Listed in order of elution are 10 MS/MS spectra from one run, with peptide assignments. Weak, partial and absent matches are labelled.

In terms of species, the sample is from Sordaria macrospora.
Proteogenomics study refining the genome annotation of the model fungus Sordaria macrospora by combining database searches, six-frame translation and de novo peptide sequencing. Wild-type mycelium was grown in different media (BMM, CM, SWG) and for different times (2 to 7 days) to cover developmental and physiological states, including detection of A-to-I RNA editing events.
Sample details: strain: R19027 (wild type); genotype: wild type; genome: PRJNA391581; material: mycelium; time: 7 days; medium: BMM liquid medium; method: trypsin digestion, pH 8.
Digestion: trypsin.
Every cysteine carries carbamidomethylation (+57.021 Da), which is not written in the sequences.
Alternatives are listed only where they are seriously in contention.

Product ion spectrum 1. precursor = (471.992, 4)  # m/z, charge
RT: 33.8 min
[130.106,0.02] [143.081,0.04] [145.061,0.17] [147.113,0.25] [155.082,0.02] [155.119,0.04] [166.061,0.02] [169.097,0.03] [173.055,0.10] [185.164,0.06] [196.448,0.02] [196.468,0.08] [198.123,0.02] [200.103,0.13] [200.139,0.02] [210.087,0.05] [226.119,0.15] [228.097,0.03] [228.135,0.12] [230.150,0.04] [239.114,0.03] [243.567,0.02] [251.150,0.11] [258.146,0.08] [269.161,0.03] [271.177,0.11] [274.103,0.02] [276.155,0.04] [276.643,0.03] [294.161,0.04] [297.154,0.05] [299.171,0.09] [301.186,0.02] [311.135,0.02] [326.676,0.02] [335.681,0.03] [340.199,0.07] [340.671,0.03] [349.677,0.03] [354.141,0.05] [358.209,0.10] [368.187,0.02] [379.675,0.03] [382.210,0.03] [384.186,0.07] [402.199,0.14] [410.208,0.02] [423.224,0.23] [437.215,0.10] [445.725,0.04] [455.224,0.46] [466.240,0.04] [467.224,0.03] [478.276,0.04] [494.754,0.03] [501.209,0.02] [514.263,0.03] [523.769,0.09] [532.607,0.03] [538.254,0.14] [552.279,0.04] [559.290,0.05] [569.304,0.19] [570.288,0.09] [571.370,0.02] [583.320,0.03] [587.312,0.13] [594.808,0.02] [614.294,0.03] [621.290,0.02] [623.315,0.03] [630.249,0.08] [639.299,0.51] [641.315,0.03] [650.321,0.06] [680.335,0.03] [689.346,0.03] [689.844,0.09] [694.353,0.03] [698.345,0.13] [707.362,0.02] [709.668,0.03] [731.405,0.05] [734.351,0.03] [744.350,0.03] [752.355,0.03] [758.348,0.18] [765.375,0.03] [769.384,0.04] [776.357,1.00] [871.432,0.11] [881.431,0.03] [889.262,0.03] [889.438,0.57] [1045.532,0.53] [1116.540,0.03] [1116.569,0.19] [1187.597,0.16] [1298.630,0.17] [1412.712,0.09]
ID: N(+0.98)GTKAPQAAGVIHTDFEK [very high, 98%]
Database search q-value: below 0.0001
Identified fragments:
147.113: y1
276.155: y2
423.224: y3
538.254: y4
639.299: y5
776.357: y6
889.438: y7
297.154: y7^3
494.754: y8^2
1045.532: y9
1116.569: y10
1187.597: y11
1412.712: y13
173.055: b2
274.103: b3
402.199: b4
570.288: b6
698.345: b7
349.677: b7^2
769.384: b8
258.146: y2-H2O
621.290: y5-H2O
758.348: y6-H2O
379.675: y6-H2O^2
871.432: y7-H2O
514.263: y9-H2O^2
1298.630: y12-NH3
384.186: b4-H2O
455.224: b5-H2O
552.279: b6-H2O
276.643: b6-H2O^2
680.335: b7-H2O
340.671: b7-H2O^2
752.355: b8-NH3
145.061: a2
143.081: int. AA
169.097: int. AP
198.123: int. PQ-CO
200.103: int. QA
200.139: int. KA
226.119: int. PQ
228.135: int. AGV
230.150: int. TK
239.114: int. HT
251.150: int. IH
299.171: int. AAGV
301.186: int. TKA
354.141: int. HTD
358.209: int. GTKA
467.224: int. IHTD
501.209: int. HTDF

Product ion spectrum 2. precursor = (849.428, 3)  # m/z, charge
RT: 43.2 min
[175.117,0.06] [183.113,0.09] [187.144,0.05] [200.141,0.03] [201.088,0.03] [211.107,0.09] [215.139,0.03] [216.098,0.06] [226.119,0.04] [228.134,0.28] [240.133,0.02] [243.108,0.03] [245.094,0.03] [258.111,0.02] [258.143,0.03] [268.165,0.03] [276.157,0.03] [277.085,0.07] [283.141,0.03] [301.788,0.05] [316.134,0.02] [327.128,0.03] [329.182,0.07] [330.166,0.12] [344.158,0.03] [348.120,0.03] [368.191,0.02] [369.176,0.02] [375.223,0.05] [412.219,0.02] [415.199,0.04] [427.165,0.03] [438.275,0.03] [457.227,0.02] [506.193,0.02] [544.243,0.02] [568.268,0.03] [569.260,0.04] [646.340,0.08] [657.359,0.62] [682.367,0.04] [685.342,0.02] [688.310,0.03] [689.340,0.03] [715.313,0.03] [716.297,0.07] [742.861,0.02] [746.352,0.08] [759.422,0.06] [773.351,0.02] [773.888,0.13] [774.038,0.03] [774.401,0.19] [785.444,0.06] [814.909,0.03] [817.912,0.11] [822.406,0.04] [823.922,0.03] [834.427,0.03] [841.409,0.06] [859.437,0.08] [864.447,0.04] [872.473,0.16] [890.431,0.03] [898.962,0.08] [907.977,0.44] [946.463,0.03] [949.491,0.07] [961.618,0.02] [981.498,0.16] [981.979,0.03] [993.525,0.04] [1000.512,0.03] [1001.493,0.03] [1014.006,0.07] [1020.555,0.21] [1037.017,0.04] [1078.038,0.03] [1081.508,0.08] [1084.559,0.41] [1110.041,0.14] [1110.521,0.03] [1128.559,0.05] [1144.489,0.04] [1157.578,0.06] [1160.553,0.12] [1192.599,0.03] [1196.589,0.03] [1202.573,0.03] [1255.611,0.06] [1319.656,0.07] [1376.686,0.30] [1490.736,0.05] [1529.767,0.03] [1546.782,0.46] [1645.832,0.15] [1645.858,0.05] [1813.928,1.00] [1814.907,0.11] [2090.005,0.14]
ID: LNTGAEM(+15.99)PAVGLGTW(+31.99)QSKPGQVEK [high, 85%]
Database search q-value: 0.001
Identified fragments:
276.157: y2
375.223: y3
657.359: y6
785.444: y7
872.473: y8
1319.656: y11
1376.686: y12
1546.782: y14
773.888: y14^2
1645.858: y15
1813.928: y17
2090.005: y19
228.134: b2
329.182: b3
258.143: y2-H2O
1529.767: y14-NH3
814.909: y15-NH3^2
898.962: y17-NH3^2
1037.017: y19-NH3^2
211.107: b2-NH3
368.191: b4-H2O
369.176: b4-NH3
568.268: b6-H2O
569.260: b6-NH3
715.313: b7-H2O
716.297: b7-NH3
200.141: a2
201.088: int. AE
216.098: int. NT
245.094: int. M(+15.99)P
268.165: int. PAV
277.085: int. EM(+15.99)
283.141: int. PGQ
316.134: int. M(+15.99)PA
344.158: int. NTGA
348.120: int. AEM(+15.99)
415.199: int. M(+15.99)PAV

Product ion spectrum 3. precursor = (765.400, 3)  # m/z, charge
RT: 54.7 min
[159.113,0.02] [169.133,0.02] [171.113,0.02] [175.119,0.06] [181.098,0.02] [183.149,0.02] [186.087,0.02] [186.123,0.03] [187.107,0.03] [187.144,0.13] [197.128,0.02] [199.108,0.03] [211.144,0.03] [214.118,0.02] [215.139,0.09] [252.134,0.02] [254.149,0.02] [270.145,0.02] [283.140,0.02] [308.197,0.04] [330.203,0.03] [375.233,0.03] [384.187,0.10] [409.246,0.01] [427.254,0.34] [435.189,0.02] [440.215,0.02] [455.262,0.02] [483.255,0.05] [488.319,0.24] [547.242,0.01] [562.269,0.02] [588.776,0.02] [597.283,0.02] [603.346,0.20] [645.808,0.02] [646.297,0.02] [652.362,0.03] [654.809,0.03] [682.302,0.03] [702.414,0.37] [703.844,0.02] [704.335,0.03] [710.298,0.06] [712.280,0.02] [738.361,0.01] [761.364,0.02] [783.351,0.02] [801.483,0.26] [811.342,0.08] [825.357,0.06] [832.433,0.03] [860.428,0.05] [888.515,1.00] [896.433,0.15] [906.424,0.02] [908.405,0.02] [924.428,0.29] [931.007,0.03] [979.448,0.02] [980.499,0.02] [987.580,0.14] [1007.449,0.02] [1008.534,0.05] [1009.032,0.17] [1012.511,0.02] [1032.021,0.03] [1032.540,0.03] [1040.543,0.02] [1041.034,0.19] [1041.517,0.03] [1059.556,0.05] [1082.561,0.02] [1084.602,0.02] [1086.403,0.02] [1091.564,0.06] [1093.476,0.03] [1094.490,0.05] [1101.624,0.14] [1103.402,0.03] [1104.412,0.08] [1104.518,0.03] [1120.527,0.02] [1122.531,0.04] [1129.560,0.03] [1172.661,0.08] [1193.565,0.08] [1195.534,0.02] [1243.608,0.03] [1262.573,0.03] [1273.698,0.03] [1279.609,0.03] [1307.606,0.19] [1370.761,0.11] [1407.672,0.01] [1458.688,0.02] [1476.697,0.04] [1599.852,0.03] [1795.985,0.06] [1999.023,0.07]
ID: LTGM(+31.99)SM(+15.99)RVPTANVSVVDLTVR [high, 90%]
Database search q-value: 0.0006
Identified fragments:
175.119: y1
375.233: y3
488.319: y4
603.346: y5
702.414: y6
801.483: y7
888.515: y8
987.580: y9
1101.624: y10
1172.661: y11
1273.698: y12
1370.761: y13
215.139: b2
435.189: b4
825.357: b7
924.428: b8
1122.531: b10
1193.565: b11
597.283: b11^2
1307.606: b12
703.844: b13^2
1084.602: y10-NH3
1032.021: y19-NH3^2
197.128: b2-H2O
254.149: b3-H2O
761.364: b7-CH4SO
860.428: b8-CH4SO
906.424: b8-H2O
1104.518: b10-H2O
1129.560: b11-CH4SO
588.776: b11-NH3^2
1243.608: b12-CH4SO
187.144: a2
896.433: a8
1279.609: a12
159.113: int. VS-CO
171.113: int. PT-CO
181.098: int. PT-H2O
186.087: int. AN
186.123: int. NV-CO
187.107: int. VS
199.108: int. PT
214.118: int. NV
252.134: int. PTA-H2O
270.145: int. PTA
384.187: int. PTAN
427.254: int. VVDL
483.255: int. PTANV

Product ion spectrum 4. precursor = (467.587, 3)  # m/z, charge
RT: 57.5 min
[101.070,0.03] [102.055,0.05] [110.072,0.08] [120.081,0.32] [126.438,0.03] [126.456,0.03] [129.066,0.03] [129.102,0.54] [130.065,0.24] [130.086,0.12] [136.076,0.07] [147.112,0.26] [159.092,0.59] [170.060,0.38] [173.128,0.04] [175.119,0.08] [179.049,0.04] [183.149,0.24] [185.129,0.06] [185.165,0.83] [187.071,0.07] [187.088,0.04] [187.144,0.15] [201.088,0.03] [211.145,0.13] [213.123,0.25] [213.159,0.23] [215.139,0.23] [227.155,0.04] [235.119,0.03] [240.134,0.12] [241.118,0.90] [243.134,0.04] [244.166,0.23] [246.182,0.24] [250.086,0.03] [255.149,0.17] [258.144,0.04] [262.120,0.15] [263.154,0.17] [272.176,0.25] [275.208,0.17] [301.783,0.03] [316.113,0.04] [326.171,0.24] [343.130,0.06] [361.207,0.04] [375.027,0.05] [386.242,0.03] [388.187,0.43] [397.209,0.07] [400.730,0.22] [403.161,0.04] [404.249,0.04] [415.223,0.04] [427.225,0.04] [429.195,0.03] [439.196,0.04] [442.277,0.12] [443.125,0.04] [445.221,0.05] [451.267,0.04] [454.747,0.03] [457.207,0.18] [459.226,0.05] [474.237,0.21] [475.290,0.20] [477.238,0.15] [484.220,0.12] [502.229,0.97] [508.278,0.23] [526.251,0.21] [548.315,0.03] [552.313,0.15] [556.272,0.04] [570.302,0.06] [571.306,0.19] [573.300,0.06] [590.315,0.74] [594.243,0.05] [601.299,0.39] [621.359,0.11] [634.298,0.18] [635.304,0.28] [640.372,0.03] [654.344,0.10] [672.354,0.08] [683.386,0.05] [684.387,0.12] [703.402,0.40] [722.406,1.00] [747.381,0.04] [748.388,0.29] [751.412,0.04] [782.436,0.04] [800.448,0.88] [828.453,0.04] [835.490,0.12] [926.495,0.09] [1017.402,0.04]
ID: (+26.02)-VDFNVPLDAEKK [high, 90%]
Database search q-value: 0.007
Identified fragments:
147.112: y1
275.208: y2
404.249: y3
475.290: y4
590.315: y5
703.402: y6
800.448: y7
400.730: y7^2
241.118: b2
388.187: b3
502.229: b4
601.299: b5
129.102: y1-H2O
130.086: y1-NH3
386.242: y3-H2O
782.436: y7-H2O
484.220: b4-H2O
213.123: a2
474.237: a4
573.300: a5
316.113: int. DAE
326.171: int. PLD
397.209: int. PLDA
526.251: int. PLDAE
654.344: int. PLDAEK
102.055: E immonium
120.081: F immonium

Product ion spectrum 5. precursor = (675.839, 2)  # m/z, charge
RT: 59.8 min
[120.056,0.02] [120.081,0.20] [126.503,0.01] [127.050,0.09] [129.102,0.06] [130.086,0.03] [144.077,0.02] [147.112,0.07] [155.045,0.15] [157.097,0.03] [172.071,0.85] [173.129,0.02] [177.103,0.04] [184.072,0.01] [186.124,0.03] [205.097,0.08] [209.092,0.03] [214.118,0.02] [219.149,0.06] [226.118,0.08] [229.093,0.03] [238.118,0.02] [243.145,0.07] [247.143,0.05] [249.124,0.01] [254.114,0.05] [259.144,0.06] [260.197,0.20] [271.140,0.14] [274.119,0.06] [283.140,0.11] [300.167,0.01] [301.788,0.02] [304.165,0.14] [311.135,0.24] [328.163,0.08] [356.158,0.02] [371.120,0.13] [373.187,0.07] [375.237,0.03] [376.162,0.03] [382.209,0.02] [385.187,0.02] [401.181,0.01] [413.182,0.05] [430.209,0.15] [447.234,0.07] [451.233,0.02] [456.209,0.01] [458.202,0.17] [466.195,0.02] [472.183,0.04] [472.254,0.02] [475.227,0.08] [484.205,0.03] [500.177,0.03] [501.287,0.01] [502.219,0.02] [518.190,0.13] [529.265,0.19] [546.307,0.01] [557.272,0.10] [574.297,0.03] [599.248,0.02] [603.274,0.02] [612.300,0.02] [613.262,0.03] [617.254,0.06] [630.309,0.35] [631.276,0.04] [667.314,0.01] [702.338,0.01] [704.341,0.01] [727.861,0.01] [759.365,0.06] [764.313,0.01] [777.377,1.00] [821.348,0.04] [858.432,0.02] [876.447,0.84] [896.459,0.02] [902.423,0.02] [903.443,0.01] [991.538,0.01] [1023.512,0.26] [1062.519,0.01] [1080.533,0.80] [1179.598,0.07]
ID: GNVGFVFTN(-17.03)GDLK [moderate, 70%]
Identified fragments:
147.112: y1
260.197: y2
529.265: y5
630.309: y6
777.377: y7
876.447: y8
1023.512: y9
1080.533: y10
1179.598: y11
172.071: b2
271.140: b3
328.163: b4
475.227: b5
574.297: b6
129.102: y1-H2O
130.086: y1-NH3
612.300: y6-H2O
759.365: y7-H2O
858.432: y8-H2O
430.209: y8-NH3^2
1062.519: y10-H2O
155.045: b2-NH3
254.114: b3-NH3
311.135: b4-NH3
458.202: b5-NH3
557.272: b6-NH3
704.341: b7-NH3
144.077: a2
243.145: a3
300.167: a4
447.234: a5
546.307: a6
157.097: int. VG
177.103: int. GF-CO
186.124: int. NV-CO
205.097: int. GF
214.118: int. NV
219.149: int. FV-CO
247.143: int. FV
249.124: int. FT
304.165: int. VGF
371.120: int. TN(-17.03)GD
451.233: int. GFVF
120.081: F immonium

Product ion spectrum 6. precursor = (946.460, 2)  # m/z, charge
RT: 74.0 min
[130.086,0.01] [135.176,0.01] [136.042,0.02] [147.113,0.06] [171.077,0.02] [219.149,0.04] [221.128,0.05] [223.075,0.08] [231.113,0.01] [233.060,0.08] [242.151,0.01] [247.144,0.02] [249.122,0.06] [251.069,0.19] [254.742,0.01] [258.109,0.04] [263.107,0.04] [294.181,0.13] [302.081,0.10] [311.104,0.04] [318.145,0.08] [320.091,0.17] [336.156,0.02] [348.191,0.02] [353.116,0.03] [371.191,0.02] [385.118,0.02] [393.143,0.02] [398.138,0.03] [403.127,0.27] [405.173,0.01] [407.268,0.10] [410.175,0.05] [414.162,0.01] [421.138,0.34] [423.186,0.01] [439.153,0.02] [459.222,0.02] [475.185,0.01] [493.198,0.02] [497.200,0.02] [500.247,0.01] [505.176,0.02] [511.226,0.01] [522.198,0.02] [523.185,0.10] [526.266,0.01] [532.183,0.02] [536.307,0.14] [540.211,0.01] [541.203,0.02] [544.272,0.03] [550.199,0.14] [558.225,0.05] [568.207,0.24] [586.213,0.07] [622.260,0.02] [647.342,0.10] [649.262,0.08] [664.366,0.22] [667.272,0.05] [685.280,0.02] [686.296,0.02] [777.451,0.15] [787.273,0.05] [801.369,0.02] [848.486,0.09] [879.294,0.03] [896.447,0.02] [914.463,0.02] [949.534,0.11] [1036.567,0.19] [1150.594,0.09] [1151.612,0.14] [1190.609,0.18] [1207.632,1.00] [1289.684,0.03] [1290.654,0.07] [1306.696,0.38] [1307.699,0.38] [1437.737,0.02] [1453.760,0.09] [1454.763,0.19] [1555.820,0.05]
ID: M(+31.99)SSTFVGNSTAIQELFK [high, 85%]
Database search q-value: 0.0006
Identified fragments:
147.113: y1
294.181: y2
407.268: y3
536.307: y4
664.366: y5
777.451: y6
848.486: y7
949.534: y8
1036.567: y9
1207.632: y11
1306.696: y12
1453.760: y13
251.069: b2
439.153: b4
586.213: b5
685.280: b6
130.086: y1-NH3
647.342: y5-NH3
1190.609: y11-NH3
1289.684: y12-NH3
233.060: b2-H2O
320.091: b3-H2O
421.138: b4-H2O
568.207: b5-H2O
667.272: b6-H2O
136.042: a1
223.075: a2
558.225: a5
219.149: int. FV-CO
221.128: int. TF-CO
231.113: int. TF-H2O
242.151: int. IQ
247.144: int. FV
249.122: int. TF
258.109: int. QE
318.145: int. STF-H2O
336.156: int. STF
348.191: int. TFV
371.191: int. IQE
423.186: int. SSTF
1307.699: y12 13C

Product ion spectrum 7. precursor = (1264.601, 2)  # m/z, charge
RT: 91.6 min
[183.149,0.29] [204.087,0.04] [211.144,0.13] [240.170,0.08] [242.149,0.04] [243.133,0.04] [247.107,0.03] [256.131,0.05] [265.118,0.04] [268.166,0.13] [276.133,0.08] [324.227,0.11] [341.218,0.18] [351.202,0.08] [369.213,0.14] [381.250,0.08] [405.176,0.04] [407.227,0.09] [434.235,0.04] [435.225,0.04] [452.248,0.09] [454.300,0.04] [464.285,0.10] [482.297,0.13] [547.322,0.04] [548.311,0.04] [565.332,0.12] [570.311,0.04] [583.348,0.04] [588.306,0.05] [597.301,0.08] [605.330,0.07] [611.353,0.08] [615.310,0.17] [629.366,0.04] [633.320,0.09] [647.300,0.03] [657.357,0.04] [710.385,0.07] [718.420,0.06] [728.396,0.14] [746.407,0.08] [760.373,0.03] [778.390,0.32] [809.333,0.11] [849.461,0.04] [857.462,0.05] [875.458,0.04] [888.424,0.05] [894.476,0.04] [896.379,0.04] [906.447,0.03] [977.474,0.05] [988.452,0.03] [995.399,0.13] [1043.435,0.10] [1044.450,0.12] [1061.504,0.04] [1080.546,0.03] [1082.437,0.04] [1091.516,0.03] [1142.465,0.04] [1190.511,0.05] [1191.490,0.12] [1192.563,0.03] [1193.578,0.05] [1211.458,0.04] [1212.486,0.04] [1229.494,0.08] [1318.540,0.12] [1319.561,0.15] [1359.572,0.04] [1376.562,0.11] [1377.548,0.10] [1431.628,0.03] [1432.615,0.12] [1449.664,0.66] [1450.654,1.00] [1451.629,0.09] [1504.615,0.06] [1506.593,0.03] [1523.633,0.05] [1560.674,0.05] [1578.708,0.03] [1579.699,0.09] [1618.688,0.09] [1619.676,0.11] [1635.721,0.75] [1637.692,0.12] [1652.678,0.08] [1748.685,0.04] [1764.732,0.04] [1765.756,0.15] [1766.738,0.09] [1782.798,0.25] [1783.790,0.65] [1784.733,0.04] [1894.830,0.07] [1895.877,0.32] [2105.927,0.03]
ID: YTTGPILFGEPCTNAQHSFFQL [very high, 99%]
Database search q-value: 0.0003
Identified fragments:
407.227: y3
778.390: y6
906.447: y7
977.474: y8
1091.516: y9
1192.563: y10
1449.664: y12
1578.708: y13
1635.721: y14
1782.798: y15
1895.877: y16
265.118: b2
633.320: b6
746.407: b7
1061.504: b19^2
242.149: y2-H2O
243.133: y2-NH3
760.373: y6-H2O
888.424: y7-H2O
1431.628: y12-H2O
1432.615: y12-NH3
1560.674: y13-H2O
1618.688: y14-NH3
1765.756: y15-NH3
247.107: b2-H2O
405.176: b4-H2O
615.310: b6-H2O
728.396: b7-H2O
875.458: b8-H2O
605.330: a6
256.131: int. TGP
268.166: int. GPI
324.227: int. PIL
369.213: int. TGPI
381.250: int. GPIL
657.357: int. PILFGE

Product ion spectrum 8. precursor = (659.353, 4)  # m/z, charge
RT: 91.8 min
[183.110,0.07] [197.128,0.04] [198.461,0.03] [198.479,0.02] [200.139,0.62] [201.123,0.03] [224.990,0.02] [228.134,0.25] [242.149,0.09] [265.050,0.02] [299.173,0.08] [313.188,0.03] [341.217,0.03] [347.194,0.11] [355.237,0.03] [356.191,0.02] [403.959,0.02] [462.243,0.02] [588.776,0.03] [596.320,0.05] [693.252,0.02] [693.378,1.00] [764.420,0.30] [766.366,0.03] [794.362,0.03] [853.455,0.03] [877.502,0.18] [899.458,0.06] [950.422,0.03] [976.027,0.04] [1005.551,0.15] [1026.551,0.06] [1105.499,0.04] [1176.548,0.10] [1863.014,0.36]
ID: NIAGVETSPVDALNLLQLAPGGHLGR with a sodium ion in place of a proton (+21.982 Da) (unlocalised) [low, 40%]
Identified fragments:
596.320: y6
693.378: y7
347.194: y7^2
764.420: y8
877.502: y9
1005.551: y10
1863.014: y18
228.134: b2
299.173: b3
356.191: b4
1105.499: b11
1176.548: b12
200.139: a2
197.128: int. PV
242.149: int. LQ
313.188: int. QLA
341.217: int. LNL
462.243: int. PGGHL

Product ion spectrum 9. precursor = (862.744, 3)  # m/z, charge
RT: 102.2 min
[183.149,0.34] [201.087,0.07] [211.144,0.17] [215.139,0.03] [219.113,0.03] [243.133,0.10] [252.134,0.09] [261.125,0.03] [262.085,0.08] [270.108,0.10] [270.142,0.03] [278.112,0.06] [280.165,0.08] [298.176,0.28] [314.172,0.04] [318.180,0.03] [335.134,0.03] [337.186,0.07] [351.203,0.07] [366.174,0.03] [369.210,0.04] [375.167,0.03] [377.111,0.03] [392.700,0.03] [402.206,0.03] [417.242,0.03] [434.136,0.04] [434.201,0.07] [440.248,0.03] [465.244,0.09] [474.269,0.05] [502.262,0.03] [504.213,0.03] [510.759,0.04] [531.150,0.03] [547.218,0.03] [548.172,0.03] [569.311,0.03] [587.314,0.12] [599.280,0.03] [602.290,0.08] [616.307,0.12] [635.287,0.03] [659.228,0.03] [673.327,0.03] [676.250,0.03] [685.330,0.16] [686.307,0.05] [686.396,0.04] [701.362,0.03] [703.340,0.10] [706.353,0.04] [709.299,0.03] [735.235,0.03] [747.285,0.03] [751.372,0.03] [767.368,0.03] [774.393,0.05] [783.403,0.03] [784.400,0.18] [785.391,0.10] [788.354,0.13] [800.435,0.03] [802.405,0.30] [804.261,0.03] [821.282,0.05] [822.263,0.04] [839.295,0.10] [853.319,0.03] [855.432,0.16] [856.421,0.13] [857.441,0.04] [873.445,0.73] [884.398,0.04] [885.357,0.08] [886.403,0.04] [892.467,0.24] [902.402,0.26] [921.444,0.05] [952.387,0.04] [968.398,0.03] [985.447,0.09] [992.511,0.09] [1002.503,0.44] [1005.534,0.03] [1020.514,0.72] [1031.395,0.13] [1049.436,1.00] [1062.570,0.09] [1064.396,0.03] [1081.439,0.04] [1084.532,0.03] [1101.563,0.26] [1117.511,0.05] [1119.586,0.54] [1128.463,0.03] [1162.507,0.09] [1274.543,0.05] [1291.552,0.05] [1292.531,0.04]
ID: VGYNPATVAFVPISGFNGDNM(+15.99)LEAS [high, 90%]
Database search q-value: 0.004
Identified fragments:
434.201: b4
602.290: b6
703.340: b7
802.405: b8
873.445: b9
1020.514: b10
1119.586: b11
685.330: b7-H2O
686.307: b7-NH3
784.400: b8-H2O
785.391: b8-NH3
855.432: b9-H2O
856.421: b9-NH3
1002.503: b10-H2O
1101.563: b11-H2O
280.165: int. PIS-H2O
298.176: int. PIS
314.172: int. LEA
318.180: int. VAF
335.134: int. GYN
369.210: int. PATV
375.167: int. YNP
377.111: int. DNM(+15.99)
434.136: int. GDNM(+15.99)
440.248: int. PATVA
502.262: int. PISGF
504.213: int. NM(+15.99)LE
587.314: int. PATVAF
616.307: int. PISGFN

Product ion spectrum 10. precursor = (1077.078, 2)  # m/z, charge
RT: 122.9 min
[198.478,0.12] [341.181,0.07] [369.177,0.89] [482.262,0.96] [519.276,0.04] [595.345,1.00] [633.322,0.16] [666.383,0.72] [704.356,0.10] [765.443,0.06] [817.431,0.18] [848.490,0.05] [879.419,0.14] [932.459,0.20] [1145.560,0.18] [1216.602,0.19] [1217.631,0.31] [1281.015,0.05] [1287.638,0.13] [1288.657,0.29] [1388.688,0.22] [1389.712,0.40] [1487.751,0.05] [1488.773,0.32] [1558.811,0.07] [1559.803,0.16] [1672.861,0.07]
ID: SN(-17.03)AIILAVTAANVDLANSDGLK [moderate, 70%]
Identified fragments:
519.276: y5
633.322: y6
704.356: y7
817.431: y8
932.459: y9
1145.560: y11
1216.602: y12
1287.638: y13
1388.688: y14
1487.751: y15
1558.811: y16
369.177: b4
482.262: b5
595.345: b6
666.383: b7
765.443: b8
848.490: b9-H2O
341.181: a4